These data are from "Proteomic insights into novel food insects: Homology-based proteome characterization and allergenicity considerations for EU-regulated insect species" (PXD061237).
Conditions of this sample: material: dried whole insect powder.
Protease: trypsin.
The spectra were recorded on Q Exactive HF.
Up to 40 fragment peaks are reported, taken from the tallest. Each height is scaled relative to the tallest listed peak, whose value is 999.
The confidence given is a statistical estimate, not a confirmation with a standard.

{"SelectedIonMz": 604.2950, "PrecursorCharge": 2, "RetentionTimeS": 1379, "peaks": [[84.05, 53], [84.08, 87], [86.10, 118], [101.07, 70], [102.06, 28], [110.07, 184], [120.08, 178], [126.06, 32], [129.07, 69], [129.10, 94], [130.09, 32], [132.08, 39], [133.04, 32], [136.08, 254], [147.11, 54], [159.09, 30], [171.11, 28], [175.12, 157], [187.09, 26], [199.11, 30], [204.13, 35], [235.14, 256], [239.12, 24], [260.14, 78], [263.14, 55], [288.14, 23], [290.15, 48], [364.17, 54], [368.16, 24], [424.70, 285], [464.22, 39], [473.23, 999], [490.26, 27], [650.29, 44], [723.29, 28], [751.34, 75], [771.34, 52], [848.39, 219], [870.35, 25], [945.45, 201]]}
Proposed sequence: YVPPTC(+57.02)SLDR [confident, 99%]
Calculated monoisotopic mass: 1206.5703 Da; Mass error: +4.3 ppm; Share of listed intensity explained: 68%; Cleavages seen: 7 of 9; From protein: Vitellogenin A (VgA, A0A1L5LBJ0); Protein positions: 1001-1010; Order taken from the database: Y1-V2, S7-L8
Fragment matches:
175.12	y1
290.15	y2
490.26	y4
650.29	y5
751.34	y6
848.39	y7
424.70	y7^2+
945.45	y8
473.23	y8^2+
263.14	b2
464.22	y8-H2O^2+
235.14	a2
171.11	internal PT-CO
199.11	internal PT
86.10	L/I immonium
133.04	C(cam) immonium
136.08	Y immonium